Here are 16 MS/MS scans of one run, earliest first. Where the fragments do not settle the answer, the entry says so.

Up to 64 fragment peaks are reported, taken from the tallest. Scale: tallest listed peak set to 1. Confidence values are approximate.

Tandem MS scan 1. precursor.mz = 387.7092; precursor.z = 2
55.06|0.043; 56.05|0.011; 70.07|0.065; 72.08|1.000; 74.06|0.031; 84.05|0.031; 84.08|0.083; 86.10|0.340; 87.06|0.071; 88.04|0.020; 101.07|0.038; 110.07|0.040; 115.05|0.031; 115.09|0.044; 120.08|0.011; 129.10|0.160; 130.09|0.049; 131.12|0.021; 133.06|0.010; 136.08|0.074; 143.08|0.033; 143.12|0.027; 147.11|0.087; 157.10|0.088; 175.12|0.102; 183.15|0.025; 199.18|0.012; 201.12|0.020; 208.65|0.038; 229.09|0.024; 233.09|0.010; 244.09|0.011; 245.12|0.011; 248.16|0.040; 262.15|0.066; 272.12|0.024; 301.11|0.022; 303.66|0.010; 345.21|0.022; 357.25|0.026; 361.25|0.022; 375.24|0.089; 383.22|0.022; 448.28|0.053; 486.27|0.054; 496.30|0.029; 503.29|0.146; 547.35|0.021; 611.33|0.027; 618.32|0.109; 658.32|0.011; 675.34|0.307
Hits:
* VGDQLSR, strong, 95%
Monoisotopic mass: 773.4032 Da
Error: +0.9 ppm
Intensity explained: 70%
Peak labels:
| m/z | ion |
|---|---|
| 175.12 | y1 |
| 262.15 | y2 |
| 375.24 | y3 |
| 503.29 | y4 |
| 618.32 | y5 |
| 675.34 | y6 |
| 157.10 | b2 |
| 272.12 | b3 |
| 245.12 | y2-NH3 |
| 486.27 | y4-NH3 |
| 658.32 | y6-NH3 |
| 129.10 | a2 |
| 201.12 | internal LS |
| 244.09 | internal DQ |
| 301.11 | internal GDQ |
| 72.08 | imm V |
| 84.05 | imm Q-NH3 |
| 86.10 | imm L/I |
| 88.04 | imm D |
| 101.07 | imm Q |

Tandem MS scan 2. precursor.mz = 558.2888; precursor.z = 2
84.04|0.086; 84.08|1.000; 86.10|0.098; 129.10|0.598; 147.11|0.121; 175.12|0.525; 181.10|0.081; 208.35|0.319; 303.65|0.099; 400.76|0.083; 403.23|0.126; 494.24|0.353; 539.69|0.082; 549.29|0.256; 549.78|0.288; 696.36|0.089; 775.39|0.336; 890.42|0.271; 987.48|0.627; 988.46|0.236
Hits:
* KPDGSIDVER, very strong, 98%
Monoisotopic mass: 1114.5619 Da
Error: +1.1 ppm
Intensity explained: 70%
Peak labels:
| m/z | ion |
|---|---|
| 175.12 | y1 |
| 403.23 | y3 |
| 775.39 | y7 |
| 890.42 | y8 |
| 987.48 | y9 |
| 494.24 | y9++ |
| 549.29 | parent-H2O++ |
| 549.78 | parent-NH3++ |
| 84.04 | imm E-H2O |
| 84.08 | imm K-NH3 |
| 86.10 | imm L/I |

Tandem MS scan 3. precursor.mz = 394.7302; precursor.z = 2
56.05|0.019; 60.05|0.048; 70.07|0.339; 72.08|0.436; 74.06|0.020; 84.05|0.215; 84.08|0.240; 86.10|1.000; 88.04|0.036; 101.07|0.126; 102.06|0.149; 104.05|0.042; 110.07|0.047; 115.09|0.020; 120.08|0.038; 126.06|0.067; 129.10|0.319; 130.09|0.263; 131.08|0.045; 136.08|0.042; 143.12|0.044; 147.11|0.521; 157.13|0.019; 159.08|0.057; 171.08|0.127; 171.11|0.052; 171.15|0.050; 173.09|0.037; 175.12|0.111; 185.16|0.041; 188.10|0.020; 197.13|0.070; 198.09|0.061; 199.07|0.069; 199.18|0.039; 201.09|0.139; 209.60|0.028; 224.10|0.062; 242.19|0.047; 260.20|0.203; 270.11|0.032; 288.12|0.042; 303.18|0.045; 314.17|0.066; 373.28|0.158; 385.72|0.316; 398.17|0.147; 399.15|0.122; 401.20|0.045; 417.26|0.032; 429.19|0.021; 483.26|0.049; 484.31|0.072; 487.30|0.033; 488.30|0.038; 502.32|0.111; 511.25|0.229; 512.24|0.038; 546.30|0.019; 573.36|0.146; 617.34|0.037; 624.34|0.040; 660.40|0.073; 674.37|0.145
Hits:
* QSAELLK, very strong, 98%
Monoisotopic mass: 787.4440 Da
Error: +2.4 ppm
Intensity explained: 71%
Peak labels:
| m/z | ion |
|---|---|
| 147.11 | y1 |
| 260.20 | y2 |
| 373.28 | y3 |
| 502.32 | y4 |
| 573.36 | y5 |
| 660.40 | y6 |
| 129.10 | y1-H2O |
| 130.09 | y1-NH3 |
| 242.19 | y2-H2O |
| 484.31 | y4-H2O |
| 198.09 | b2-H2O |
| 199.07 | b2-NH3 |
| 270.11 | b3-NH3 |
| 398.17 | b4-H2O |
| 399.15 | b4-NH3 |
| 511.25 | b5-H2O |
| 512.24 | b5-NH3 |
| 624.34 | b6-H2O |
| 101.07 | a1 |
| 188.10 | a2 |
| 385.72 | parent-H2O++ |
| 131.08 | internal SA-CO |
| 159.08 | internal SA |
| 173.09 | internal AE-CO |
| 201.09 | internal AE |
| 288.12 | internal SAE |
| 314.17 | internal AEL |
| 401.20 | internal SAEL |
| 60.05 | imm S |
| 84.05 | imm E-H2O |
| 84.08 | imm K-NH3 |
| 86.10 | imm L/I |
| 102.06 | imm E |

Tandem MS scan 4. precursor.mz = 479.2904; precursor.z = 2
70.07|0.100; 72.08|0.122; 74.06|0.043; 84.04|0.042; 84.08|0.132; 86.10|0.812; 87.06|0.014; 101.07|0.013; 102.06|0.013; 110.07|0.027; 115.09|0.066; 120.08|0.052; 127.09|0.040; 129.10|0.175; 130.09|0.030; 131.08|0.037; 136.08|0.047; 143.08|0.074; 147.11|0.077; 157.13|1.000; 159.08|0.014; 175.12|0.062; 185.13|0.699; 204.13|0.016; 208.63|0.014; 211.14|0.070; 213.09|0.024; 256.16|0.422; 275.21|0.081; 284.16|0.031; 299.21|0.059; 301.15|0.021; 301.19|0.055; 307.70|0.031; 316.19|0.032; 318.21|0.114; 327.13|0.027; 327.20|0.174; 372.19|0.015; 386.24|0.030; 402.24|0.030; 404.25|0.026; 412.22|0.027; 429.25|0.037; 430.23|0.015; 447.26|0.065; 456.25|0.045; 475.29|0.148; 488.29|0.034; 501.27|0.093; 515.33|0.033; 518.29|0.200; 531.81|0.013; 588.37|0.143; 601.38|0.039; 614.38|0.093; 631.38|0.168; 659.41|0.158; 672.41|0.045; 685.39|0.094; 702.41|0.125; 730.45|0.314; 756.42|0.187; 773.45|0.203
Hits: no peptide assigned

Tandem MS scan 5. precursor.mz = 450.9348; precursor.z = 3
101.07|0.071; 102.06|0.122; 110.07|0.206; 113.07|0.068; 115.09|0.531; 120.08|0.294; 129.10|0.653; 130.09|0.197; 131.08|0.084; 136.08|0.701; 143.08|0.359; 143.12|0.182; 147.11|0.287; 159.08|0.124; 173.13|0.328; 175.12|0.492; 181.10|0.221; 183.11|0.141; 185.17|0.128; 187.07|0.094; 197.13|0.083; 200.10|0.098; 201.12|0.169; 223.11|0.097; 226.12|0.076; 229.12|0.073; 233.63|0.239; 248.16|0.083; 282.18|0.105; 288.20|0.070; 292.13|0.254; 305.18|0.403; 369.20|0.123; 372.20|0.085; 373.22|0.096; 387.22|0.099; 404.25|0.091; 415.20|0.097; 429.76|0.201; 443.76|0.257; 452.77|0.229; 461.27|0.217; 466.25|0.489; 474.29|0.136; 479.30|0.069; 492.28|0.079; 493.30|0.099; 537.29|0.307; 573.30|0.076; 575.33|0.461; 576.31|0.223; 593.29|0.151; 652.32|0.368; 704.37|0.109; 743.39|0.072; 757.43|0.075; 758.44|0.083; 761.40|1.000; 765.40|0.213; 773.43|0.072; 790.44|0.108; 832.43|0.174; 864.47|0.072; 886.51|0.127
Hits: no reliable match

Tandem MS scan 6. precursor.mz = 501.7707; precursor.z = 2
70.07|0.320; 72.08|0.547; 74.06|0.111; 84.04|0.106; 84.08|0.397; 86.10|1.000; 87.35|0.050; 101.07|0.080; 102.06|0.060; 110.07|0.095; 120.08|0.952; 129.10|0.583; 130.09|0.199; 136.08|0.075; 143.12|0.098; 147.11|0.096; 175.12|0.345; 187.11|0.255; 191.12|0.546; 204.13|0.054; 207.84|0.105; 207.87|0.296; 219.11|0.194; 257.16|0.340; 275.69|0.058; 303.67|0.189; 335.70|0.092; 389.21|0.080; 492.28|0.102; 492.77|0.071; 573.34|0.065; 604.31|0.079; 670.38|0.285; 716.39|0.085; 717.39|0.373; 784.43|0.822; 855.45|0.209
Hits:
* FAGGPALVDR, moderate, 80%
* other, very weak, 20%
Peak labels:
| m/z | ion |
|---|---|
| 175.12 | y1 |
| 389.21 | y3 |
| 573.34 | y5 |
| 670.38 | y6 |
| 335.70 | y6++ |
| 784.43 | y8 |
| 855.45 | y9 |
| 219.11 | b2 |
| 191.12 | a2 |
| 492.77 | parent-H2O++ |
| 70.07 | imm P |
| 72.08 | imm V |
| 86.10 | imm L/I |
| 120.08 | imm F |

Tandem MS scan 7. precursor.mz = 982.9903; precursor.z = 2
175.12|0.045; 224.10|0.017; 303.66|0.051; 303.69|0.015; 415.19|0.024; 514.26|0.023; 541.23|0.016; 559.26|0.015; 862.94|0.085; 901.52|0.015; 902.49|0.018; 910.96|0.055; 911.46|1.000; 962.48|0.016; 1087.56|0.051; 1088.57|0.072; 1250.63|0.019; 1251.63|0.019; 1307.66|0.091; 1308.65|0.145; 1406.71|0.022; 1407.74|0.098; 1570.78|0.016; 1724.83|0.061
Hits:
* GSPPGYVGYGEGGVLTEAVR, strong, 90%
Monoisotopic mass: 1963.9640 Da
Error: +1.1 ppm
Intensity explained: 18%
Peak labels:
| m/z | ion |
|---|---|
| 175.12 | y1 |
| 901.52 | y9 |
| 1087.56 | y11 |
| 1250.63 | y12 |
| 1307.66 | y13 |
| 1406.71 | y14 |
| 910.96 | y18++ |
| 559.26 | b6 |
| 224.10 | b3-H2O |
| 541.23 | b6-H2O |
| 1251.63 | y12 M+1 |

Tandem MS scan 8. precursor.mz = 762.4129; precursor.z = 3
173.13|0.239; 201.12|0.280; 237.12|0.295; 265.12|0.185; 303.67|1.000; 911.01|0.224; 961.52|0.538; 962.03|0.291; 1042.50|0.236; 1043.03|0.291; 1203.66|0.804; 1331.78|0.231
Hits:
* VTYTDNFIKPNYTANLVAIK, strong, 90%
Monoisotopic mass: 2284.2103 Da
Error: +2.9 ppm
Intensity explained: 61%
Peak labels:
| m/z | ion |
|---|---|
| 1203.66 | y11 |
| 1331.78 | y12 |
| 911.01 | y16++ |
| 961.52 | y17++ |
| 201.12 | b2 |
| 173.13 | a2 |
| 237.12 | internal TY-CO |
| 265.12 | internal TY |

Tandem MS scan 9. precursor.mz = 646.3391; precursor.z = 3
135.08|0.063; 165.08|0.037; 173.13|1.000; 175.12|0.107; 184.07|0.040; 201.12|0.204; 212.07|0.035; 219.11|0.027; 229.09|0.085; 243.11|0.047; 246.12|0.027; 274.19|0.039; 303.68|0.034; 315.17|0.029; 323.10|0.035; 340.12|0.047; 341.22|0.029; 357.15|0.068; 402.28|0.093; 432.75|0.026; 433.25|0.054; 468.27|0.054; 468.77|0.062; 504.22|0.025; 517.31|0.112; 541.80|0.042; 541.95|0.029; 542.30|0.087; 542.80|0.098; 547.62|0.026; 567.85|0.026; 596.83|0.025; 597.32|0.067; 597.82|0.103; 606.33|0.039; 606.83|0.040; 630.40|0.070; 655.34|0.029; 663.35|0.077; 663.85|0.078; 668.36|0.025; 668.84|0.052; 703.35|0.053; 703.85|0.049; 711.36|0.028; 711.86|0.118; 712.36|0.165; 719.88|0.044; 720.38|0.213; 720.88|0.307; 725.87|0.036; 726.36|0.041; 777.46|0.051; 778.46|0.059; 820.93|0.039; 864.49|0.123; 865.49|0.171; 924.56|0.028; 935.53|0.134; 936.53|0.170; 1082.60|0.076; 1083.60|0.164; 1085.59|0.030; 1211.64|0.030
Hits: unknown

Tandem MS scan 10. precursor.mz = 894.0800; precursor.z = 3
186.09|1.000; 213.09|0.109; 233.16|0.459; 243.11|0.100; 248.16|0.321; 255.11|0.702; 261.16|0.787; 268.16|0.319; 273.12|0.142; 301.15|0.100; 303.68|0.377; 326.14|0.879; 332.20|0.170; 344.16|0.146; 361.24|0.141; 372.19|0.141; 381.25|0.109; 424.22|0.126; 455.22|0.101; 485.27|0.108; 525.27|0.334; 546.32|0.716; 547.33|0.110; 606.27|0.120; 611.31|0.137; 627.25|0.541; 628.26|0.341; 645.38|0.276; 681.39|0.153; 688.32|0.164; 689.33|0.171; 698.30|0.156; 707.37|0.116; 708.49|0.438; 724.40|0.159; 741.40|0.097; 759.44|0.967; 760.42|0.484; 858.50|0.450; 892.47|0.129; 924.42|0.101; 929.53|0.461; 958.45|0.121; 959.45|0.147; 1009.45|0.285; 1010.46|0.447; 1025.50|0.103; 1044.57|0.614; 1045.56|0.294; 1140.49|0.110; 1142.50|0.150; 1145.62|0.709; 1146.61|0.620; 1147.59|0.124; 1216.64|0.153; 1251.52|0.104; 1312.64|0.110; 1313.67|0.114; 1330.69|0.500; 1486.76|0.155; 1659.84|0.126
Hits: none found

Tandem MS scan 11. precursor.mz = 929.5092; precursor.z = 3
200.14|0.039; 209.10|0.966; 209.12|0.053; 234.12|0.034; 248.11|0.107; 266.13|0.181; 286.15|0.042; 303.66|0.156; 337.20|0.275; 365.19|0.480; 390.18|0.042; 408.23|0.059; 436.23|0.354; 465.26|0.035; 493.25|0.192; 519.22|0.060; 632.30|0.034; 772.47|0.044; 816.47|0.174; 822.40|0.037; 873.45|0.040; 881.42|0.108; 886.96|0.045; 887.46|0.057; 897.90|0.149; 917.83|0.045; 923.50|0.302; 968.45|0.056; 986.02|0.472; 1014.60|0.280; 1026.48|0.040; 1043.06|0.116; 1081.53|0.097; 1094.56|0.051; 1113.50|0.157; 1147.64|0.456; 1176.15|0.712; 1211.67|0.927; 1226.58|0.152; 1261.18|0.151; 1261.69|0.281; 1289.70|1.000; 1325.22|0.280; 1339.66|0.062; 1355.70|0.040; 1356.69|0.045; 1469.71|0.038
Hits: no reliable match

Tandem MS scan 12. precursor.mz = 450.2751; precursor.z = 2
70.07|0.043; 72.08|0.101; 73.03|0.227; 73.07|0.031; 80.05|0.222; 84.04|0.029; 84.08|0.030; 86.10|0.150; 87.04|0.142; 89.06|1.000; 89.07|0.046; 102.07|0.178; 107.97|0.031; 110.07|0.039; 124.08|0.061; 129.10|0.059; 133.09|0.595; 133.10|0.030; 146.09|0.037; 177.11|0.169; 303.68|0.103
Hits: unassigned

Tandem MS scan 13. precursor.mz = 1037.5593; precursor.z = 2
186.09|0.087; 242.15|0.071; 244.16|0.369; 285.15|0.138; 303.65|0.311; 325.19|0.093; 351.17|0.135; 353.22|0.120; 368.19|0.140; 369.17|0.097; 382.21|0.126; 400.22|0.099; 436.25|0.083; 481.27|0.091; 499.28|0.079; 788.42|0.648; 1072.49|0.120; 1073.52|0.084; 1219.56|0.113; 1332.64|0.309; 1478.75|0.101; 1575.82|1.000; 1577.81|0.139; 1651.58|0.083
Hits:
* QGVTLPPAGEYGVGMIFLPK, strong, 90%
Monoisotopic mass: 2073.0969 Da
Error: +3.5 ppm
Intensity explained: 59%
Peak labels:
| m/z | ion |
|---|---|
| 244.16 | y2 |
| 1478.75 | y14 |
| 1575.82 | y15 |
| 788.42 | y15++ |
| 186.09 | b2 |
| 285.15 | b3 |
| 499.28 | b5 |
| 368.19 | b4-H2O |
| 369.17 | b4-NH3 |
| 481.27 | b5-H2O |

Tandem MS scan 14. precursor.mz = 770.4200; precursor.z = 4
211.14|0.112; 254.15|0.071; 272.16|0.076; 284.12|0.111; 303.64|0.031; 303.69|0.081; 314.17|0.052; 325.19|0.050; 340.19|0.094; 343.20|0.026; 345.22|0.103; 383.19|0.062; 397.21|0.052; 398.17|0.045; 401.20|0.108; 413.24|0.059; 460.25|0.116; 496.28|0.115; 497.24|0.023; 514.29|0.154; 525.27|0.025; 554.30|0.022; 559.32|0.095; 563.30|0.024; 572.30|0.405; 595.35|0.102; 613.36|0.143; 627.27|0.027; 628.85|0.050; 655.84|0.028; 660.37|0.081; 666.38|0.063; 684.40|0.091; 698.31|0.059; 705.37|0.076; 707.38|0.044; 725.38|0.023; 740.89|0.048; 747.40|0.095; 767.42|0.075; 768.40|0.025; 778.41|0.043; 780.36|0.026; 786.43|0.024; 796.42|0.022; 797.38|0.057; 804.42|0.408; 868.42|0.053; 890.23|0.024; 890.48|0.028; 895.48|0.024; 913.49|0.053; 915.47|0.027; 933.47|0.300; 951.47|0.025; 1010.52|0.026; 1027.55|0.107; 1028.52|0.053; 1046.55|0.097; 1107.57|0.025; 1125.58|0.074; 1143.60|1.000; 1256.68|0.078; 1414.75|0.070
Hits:
* TVAELVATQNPADVAALSALPLEGSTVDAVR, very strong, 99%
Monoisotopic mass: 3077.6245 Da
Error: +8.6 ppm
Intensity explained: 83%
Peak labels:
| m/z | ion |
|---|---|
| 345.22 | y3 |
| 460.25 | y4 |
| 559.32 | y5 |
| 660.37 | y6 |
| 747.40 | y7 |
| 804.42 | y8 |
| 933.47 | y9 |
| 1046.55 | y10 |
| 1143.60 | y11 |
| 572.30 | y11++ |
| 1256.68 | y12 |
| 628.85 | y12++ |
| 1414.75 | y14 |
| 272.16 | b3 |
| 401.20 | b4 |
| 514.29 | b5 |
| 613.36 | b6 |
| 684.40 | b7 |
| 913.49 | b9 |
| 1027.55 | b10 |
| 915.47 | y9-H2O |
| 563.30 | y11-H2O++ |
| 254.15 | b3-H2O |
| 383.19 | b4-H2O |
| 496.28 | b5-H2O |
| 595.35 | b6-H2O |
| 666.38 | b7-H2O |
| 767.42 | b8-H2O |
| 895.48 | b9-H2O |
| 1010.52 | b10-NH3 |
| 1107.57 | b11-NH3 |
| 211.14 | internal LP |
| 284.12 | internal PAD |
| 314.17 | internal AEL |
| 340.19 | internal PLE |
| 343.20 | internal AALS |
| 397.21 | internal PLEG |
| 398.17 | internal NPAD |
| 413.24 | internal VAEL |
| 525.27 | internal PADVAA |

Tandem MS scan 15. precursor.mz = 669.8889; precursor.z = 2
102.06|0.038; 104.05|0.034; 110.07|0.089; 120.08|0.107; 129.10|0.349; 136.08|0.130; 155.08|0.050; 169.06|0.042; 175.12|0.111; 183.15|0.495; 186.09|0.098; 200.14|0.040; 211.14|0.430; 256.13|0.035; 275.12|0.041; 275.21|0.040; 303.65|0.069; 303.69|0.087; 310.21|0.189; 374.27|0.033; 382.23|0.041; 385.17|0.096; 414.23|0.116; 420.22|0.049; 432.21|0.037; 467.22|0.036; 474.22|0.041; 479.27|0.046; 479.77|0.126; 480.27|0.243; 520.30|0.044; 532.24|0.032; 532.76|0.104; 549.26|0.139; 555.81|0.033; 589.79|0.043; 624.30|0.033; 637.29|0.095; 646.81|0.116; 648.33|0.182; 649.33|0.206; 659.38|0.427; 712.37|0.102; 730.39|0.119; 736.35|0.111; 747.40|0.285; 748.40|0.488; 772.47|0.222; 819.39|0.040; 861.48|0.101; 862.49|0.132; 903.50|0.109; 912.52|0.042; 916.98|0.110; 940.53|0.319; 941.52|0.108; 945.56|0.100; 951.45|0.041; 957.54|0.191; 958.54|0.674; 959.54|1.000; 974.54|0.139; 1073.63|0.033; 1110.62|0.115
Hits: no peptide assigned

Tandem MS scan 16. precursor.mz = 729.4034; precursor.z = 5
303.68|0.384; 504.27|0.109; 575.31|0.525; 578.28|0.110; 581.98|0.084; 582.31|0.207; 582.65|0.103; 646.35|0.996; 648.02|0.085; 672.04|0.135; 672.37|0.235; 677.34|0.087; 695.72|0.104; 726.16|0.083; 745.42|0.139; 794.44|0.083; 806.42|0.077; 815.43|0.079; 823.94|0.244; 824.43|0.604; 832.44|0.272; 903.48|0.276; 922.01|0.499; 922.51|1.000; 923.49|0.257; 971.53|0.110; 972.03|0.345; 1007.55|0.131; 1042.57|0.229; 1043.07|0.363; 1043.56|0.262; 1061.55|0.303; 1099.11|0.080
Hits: no confident match

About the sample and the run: The sample was sourced from Burkholderia sp. H5.7(2011). Conditions of this sample: strain: SRS-46; genome: SAMN08567954; material: cells; treatment: uranyl nitrate; dose: 1000 µM uranium; time: 1 day; medium: 4 M medium with 0.04% yeast extract. Enzymatic digestion was performed using trypsin. The data come from Q Exactive.